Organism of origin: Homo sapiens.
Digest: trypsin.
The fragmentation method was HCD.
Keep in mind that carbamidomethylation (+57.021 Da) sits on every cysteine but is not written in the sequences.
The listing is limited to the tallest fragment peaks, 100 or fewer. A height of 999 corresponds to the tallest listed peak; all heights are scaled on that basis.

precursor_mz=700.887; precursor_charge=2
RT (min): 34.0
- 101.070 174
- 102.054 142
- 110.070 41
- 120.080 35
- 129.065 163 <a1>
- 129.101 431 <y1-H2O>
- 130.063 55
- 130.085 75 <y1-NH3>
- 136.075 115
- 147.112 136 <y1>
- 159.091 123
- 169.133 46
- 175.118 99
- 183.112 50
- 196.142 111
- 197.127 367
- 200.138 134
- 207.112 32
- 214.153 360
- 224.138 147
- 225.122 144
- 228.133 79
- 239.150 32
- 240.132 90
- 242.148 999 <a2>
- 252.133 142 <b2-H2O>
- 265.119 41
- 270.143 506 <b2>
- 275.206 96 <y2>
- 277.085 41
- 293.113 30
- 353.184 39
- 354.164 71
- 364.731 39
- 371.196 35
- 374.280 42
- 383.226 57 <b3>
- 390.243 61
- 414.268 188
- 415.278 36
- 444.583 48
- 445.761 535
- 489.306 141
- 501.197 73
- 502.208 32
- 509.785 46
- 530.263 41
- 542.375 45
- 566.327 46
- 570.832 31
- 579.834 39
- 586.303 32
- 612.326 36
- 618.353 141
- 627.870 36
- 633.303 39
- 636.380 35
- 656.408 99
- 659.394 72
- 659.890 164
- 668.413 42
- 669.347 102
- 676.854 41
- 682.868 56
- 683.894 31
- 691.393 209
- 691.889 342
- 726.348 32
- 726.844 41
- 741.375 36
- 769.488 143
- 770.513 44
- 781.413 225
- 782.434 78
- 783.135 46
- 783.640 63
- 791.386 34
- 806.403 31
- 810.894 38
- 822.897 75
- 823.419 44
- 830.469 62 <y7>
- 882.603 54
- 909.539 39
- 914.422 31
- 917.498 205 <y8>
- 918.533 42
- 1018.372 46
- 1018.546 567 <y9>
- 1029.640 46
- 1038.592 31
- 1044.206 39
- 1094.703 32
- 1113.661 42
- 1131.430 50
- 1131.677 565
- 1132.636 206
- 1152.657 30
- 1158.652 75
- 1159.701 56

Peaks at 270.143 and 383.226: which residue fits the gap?
Gap of 113.083 observed, consistent with residue mass 113.084 for leucine or isoleucine (L/I).

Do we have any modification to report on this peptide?
Yes. Modification entry: acetylation on the N-terminus.

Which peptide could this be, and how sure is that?
[Acetyl]-NILTSNNIDVKK
Match confidence: high, 99%